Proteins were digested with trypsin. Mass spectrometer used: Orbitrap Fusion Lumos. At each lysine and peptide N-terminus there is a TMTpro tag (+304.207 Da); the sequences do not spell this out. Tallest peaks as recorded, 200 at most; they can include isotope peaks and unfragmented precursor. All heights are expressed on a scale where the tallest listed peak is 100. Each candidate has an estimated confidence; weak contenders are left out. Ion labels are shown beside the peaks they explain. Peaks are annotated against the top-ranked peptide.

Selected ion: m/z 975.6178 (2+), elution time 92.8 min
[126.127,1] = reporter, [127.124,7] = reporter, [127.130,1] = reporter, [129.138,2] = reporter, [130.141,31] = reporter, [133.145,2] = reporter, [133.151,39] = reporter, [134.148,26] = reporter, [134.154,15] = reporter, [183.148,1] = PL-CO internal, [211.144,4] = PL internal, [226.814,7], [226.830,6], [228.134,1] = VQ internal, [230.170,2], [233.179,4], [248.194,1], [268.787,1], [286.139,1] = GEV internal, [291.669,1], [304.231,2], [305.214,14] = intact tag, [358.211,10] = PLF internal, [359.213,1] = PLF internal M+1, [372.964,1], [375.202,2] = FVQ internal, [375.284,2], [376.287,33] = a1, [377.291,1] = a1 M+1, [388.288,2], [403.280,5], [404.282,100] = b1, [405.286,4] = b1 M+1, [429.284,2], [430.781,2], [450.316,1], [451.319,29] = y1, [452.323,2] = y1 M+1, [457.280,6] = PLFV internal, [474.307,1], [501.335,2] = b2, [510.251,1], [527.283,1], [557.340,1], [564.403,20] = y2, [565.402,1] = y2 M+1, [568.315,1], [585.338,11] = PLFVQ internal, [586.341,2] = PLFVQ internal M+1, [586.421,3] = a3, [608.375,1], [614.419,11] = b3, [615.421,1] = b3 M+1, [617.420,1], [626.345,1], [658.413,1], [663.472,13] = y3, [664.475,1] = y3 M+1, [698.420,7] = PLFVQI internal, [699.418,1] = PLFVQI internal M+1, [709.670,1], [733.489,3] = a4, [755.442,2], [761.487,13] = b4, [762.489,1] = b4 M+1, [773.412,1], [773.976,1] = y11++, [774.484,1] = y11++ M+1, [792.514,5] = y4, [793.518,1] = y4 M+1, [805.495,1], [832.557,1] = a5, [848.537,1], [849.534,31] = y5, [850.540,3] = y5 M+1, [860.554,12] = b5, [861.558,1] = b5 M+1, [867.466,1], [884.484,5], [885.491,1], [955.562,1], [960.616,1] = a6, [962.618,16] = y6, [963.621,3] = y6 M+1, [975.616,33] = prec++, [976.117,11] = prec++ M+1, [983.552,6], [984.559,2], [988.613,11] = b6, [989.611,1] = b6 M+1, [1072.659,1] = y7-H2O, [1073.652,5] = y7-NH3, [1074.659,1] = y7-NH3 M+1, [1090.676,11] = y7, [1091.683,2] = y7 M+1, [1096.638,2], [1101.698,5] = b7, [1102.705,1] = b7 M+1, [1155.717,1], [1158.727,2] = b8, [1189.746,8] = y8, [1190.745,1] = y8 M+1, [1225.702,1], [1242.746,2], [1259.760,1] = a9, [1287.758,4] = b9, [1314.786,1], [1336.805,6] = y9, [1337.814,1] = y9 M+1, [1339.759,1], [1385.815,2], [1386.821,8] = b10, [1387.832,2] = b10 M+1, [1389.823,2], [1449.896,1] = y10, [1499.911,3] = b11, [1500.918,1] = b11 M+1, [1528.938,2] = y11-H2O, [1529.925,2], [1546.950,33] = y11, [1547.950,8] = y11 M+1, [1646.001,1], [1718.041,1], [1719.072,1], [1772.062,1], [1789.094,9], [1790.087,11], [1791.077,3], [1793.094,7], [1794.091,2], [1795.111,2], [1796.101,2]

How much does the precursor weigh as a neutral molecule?
1949.221 Da, found by subtracting 1.00728 from the m/z and multiplying the difference by 2.

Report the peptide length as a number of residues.
12 residues in total.

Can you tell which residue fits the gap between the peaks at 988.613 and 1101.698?
For a gap of 113.085, the match is leucine or isoleucine (L/I), with residue mass 113.084.

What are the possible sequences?
VPLFVQIGEVIK
Conf.: almost certain